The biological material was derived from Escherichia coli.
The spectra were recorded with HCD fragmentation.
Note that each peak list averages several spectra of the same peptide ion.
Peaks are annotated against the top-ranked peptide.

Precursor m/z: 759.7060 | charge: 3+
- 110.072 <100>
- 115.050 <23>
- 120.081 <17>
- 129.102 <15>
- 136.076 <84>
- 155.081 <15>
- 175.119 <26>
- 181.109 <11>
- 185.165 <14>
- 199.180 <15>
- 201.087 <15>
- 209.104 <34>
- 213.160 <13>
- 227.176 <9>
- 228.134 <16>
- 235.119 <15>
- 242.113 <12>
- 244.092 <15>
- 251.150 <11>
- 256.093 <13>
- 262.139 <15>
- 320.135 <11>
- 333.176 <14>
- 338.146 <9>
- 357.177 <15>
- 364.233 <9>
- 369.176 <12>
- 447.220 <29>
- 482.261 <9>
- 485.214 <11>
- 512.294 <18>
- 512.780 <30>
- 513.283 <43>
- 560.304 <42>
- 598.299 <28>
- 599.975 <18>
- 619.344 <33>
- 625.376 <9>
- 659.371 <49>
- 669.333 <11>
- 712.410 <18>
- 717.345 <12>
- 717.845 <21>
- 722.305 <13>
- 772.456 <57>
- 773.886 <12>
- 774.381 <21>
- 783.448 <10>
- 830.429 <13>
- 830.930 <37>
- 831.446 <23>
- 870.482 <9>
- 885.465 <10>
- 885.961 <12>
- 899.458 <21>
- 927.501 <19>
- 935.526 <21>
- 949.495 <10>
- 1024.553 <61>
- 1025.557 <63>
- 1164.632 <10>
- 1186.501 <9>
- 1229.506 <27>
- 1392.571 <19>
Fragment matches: imm. H 110.07; b1 115.05; y1-H2O 129.10; imm. Y 136.08; b2 244.09; y2 262.14; y3 333.18; y4 447.22; y5 560.30; y6 659.37; y7 772.46; y16^2 885.47; y16^2 iso1 885.96; b11 1229.51; b12 1392.57
Peptide call: (+43.01)-AEYTPHVDTGDYIIVLNADK [99%]
Chemical formula: C101H153N25O35
Calculated monoisotopic mass: 2276.0961 Da
Protein match: Large ribosomal subunit protein uL13 (rplM, P0AA10)
Protein positions: 42-61
Species: Escherichia coli
Order not fixed by the main ion series: Y3-T4, P5-D11, D19-K20